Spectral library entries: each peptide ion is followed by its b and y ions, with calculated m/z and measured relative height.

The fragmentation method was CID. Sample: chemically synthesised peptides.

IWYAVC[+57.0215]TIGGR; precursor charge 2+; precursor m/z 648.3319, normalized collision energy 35
(232.140;10) "y2"
(289.162;19) "y3"
(300.171;39) "b2"
(402.246;10) "y4"
(463.234;18) "b3"
(498.750;7) "y9++"
(503.294;18) "y5"
(534.271;20) "b4"
(591.790;21) "y10++"
(633.340;35) "b5"
(663.324;64) "y6"
(762.393;38) "y7"
(793.370;9) "b6"
(833.430;43) "y8"
(894.418;6) "b7"
(996.493;100) "y9"
(1007.502;12) "b8"
(1064.523;13) "b9"
(1121.545;2) "b10"
(1182.572;1) "y10"

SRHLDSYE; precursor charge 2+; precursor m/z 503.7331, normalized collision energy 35
(148.060;6) "y1"
(244.140;8) "b2"
(305.159;4) "b5++"
(311.124;25) "y2"
(348.675;20) "b6++"
(381.199;6) "b3"
(398.156;11) "y3"
(430.206;64) "b7++"
(494.283;100) "b4"
(513.183;5) "y4"
(609.310;32) "b5"
(626.267;3) "y5"
(696.342;27) "b6"
(763.326;10) "y6"
(859.406;27) "b7"

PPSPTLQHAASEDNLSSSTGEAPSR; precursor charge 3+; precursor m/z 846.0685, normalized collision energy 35
(262.151;1) "y2"
(282.145;2) "b3"
(359.204;27) "y3"
(429.727;8) "b8++"
(430.241;38) "y4"
(446.212;3) "y9++"
(465.246;17) "b9++"
(480.245;3) "b5"
(489.728;2) "y10++"
(500.764;14) "b10++"
(544.280;6) "b11++"
(546.270;6) "y11++"
(559.283;12) "y5"
(593.329;5) "b6"
(603.291;6) "y12++"
(608.801;12) "b12++"
(616.305;31) "y6"
(666.315;36) "b13++"
(717.353;34) "y7"
(721.388;17) "b7"
(723.336;49) "b14++"
(725.326;3) "y14++"
(768.842;3) "y15++"
(779.878;81) "b15++"
(804.385;37) "y8"
(823.394;40) "b16++"
(839.879;2) "y17++"
(858.447;5) "b8"
(866.910;6) "b17++"
(891.417;56) "y9"
(908.409;14) "y18++"
(910.427;12) "b18++"
(929.484;12) "b9"
(960.950;16) "b19++"
(972.438;9) "y19++"
(978.449;100) "y10"
(989.461;7) "b20++"
(1000.521;13) "b10"
(1053.982;33) "b21++"
(1079.504;5) "y21++"
(1087.553;5) "b11"
(1089.501;34) "b22++"
(1091.533;16) "y11"
(1128.030;8) "y22++"
(1138.027;5) "b23++"
(1171.546;6) "y23++"
(1181.543;2) "b24++"
(1205.576;14) "y12"
(1216.596;5) "b12"
(1220.073;5) "y24++"
(1320.603;6) "y13"
(1331.623;5) "b13"
(1449.645;6) "y14"
(1536.677;3) "y15"
(1607.714;2) "y16"
(1678.751;2) "y17"

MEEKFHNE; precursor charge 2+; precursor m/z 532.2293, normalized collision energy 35
(261.090;44) "b2"
(262.103;34) "y2"
(337.666;5) "y5++"
(390.133;22) "b3"
(399.162;22) "y3"
(401.681;2) "b6++"
(402.188;42) "y6++"
(458.703;94) "b7++"
(466.709;16) "y7++"
(518.228;8) "b4"
(546.231;36) "y4"
(665.296;10) "b5"
(674.326;28) "y5"
(802.355;55) "b6"
(803.368;100) "y6"
(916.398;6) "b7"
(932.411;19) "y7"

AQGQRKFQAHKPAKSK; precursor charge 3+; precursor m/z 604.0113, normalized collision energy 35
(200.103;5) "b2"
(234.145;8) "y2"
(362.240;5) "y3"
(398.245;8) "y7++"
(408.727;5) "b7++"
(472.757;5) "b8++"
(497.793;8) "y9++"
(508.275;16) "b9++"
(530.330;35) "y5"
(541.284;16) "b5"
(571.327;8) "y10++"
(576.805;81) "b10++"
(640.852;100) "b11++"
(658.425;16) "y6"
(669.379;16) "b6"
(689.379;22) "b12++"
(713.425;5) "y12++"
(724.897;22) "b13++"
(777.455;8) "y13++"
(788.945;92) "b14++"
(795.484;11) "y7"
(805.966;49) "y14++"
(816.448;11) "b7"
(832.461;49) "b15++"
(866.521;8) "y8"
(944.506;8) "b8"
(1015.543;8) "b9"
(1280.697;8) "b11"